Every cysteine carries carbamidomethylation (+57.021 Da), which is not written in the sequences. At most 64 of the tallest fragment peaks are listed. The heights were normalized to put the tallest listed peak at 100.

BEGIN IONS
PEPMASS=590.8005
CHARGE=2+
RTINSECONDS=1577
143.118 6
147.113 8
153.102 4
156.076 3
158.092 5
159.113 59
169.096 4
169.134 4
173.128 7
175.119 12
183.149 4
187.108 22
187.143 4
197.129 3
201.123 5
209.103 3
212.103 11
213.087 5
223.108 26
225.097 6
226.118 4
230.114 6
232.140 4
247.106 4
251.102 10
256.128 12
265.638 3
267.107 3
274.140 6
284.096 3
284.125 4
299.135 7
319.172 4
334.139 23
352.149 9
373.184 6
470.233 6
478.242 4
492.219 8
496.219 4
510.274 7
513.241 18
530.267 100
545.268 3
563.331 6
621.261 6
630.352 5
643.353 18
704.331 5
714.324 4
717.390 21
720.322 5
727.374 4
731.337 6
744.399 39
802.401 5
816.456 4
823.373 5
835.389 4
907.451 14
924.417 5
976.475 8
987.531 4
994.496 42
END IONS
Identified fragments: 175.119 (y1 +R); 232.140 (y2 +G); 319.172 (y3 +S); 530.267 (y5 +PN); 265.638 (y5^2+); 643.353 (y6 +I); 744.399 (y7 +T); 994.496 (y9 +SY); 187.108 (b2 +SV); 274.140 (b3 +S); 158.092 (y1-NH3); 513.241 (y5-NH3); 727.374 (y7-NH3); 976.475 (y9-H2O); 169.096 (b2-H2O); 256.128 (b3-H2O); 159.113 (a2); 212.103 (internal PN); 223.108 (internal SY-CO); 251.102 (internal SY); 299.135 (internal PNS); 334.139 (internal SYT-H2O); 352.149 (internal SYT)
Leading candidate: SVSYTIPNSGR 0.99
Mods: none; Elemental formula: C50H81N15O18; Precursor mass error: -1.7 ppm; Share of listed intensity explained: 67%; Cleavages seen: 8 of 10; Source protein: Probable endonuclease LCL3 (MMYC01_207654, A0A175VX81); Taxon: Madurella mycetomatis

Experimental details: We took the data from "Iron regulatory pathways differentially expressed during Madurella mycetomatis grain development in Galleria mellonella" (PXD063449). The sample comes from Madurella mycetomatis. Sample details: strain: MM55; material: mycelia; treatment: iron limitation; time: 7 days; medium: iron-deplete yeast nitrogen base with glucose and glutamine, pH 6.5; extract: SDS lysate, FASP tryptic digest. Cleavage enzyme: trypsin. Instrument used: Q Exactive. Fragmentation used: HCD.